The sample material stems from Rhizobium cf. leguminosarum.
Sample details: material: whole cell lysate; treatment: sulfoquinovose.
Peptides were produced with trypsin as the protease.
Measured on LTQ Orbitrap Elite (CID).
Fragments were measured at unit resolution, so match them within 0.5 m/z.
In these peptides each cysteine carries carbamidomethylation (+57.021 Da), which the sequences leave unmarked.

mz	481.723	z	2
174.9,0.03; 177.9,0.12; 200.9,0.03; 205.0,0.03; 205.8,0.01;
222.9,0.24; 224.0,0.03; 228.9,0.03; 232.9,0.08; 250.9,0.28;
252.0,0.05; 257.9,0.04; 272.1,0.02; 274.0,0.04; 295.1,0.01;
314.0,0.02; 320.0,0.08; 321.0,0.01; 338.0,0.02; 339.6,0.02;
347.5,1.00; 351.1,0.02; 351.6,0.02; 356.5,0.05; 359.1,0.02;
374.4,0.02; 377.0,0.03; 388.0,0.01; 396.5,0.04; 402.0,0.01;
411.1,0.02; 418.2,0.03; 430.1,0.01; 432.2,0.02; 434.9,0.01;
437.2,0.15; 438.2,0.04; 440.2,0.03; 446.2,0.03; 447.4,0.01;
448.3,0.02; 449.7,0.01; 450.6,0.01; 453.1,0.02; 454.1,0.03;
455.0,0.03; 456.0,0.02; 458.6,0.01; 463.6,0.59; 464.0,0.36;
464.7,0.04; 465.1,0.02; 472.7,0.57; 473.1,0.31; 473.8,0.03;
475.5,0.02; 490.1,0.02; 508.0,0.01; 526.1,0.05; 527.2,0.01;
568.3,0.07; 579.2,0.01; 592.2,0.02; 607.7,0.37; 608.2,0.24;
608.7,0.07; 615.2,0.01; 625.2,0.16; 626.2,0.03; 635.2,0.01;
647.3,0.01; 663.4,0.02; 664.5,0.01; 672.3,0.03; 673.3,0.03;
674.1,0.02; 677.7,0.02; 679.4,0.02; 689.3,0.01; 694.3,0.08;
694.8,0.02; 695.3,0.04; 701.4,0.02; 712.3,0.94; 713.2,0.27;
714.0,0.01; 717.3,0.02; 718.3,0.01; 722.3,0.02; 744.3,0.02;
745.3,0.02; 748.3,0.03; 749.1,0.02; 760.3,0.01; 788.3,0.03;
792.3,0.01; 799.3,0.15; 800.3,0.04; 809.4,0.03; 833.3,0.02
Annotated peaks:
712.3 → y6+
472.7 → precursor-H2O++
250.9 → b2+
713.2 → y6+ M+1
222.9 → a2+
608.2 → y5-NH3+
625.2 → y5+
799.3 → y7+
437.2 → y3+
232.9 → b2-H2O+
320.0 → b3-H2O+
694.3 → y6-H2O+
568.3 → y4+
526.1 → b5+
438.2 → y3+ M+1
800.3 → y7+ M+1
274.0 → y2+
174.9 → y1+
626.2 → y5+ M+1
377.0 → b4-H2O+
788.3 → b7+
338.0 → b3+
527.2 → b5+ M+1
Plausible peptides:
#1 YSSGMYVR - 0.99
Mods: none | Matched intensity: 46% | Stretches of unproven order: none